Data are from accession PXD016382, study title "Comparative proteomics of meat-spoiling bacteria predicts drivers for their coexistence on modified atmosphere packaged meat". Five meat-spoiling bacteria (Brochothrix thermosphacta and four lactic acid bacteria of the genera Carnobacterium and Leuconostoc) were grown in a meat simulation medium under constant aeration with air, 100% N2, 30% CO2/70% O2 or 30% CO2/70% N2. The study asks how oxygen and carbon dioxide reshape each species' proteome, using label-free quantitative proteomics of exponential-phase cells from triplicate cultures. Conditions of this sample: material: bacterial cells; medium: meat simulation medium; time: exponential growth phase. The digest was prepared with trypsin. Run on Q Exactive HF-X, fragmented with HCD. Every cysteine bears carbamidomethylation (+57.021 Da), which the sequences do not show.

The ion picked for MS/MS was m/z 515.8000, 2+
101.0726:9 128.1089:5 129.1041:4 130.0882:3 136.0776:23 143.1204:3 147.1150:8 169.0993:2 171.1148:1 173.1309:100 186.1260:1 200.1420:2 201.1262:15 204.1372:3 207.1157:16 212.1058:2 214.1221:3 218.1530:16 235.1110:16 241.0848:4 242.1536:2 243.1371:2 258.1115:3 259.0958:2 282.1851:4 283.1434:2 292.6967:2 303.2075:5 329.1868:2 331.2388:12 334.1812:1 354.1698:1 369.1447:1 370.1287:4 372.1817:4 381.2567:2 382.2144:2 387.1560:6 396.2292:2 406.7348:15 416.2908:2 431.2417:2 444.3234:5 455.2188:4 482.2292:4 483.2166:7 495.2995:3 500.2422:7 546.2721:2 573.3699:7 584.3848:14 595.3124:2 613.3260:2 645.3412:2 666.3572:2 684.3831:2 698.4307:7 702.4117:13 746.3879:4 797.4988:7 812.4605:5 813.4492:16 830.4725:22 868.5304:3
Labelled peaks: 147.1150 is y1, 218.1530 is y2, 331.2388 is y3, 444.3234 is y4, 573.3699 is y5, 702.4117 is y6, 830.4725 is y7, 201.1262 is b2, 329.1868 is b3, 813.4492 is b7, 129.1041 is y1-H2O, 130.0882 is y1-NH3, 200.1420 is y2-H2O, 812.4605 is y7-H2O, 406.7348 is y7-H2O^2, 173.1309 is a2, 241.0848 is int(EE-H2O), 242.1536 is int(IQ), 243.1371 is int(EI), 258.1115 is int(QE), 259.0958 is int(EE), 354.1698 is int(EEI-H2O), 369.1447 is int(QEE-H2O), 372.1817 is int(EEI), 387.1560 is int(QEE), 500.2422 is int(IQEE), 101.0726 is Imm-Q
Suggested sequence: SIQEEIIAK
How sure: very strong
Modifications: none
Elemental formula: C45H79N11O16
Calculated monoisotopic mass: 1029.5706 Da
Precursor error: +14.4 ppm
Share of listed intensity explained: 63%
Protein: Elongation factor G (fusA, A0AAW9K0S9)
Location: 681-689
Species: Carnobacterium maltaromaticum
Observed mass: 1029.585 Da
Order taken from the database: S1-I2
Probably mixed in: GLITVDAQGR/2 at m/z 515.30, with 171.1148 is b2, 431.2417 is y4, 546.2721 is y5, 645.3412 is y6, 746.3879 is y7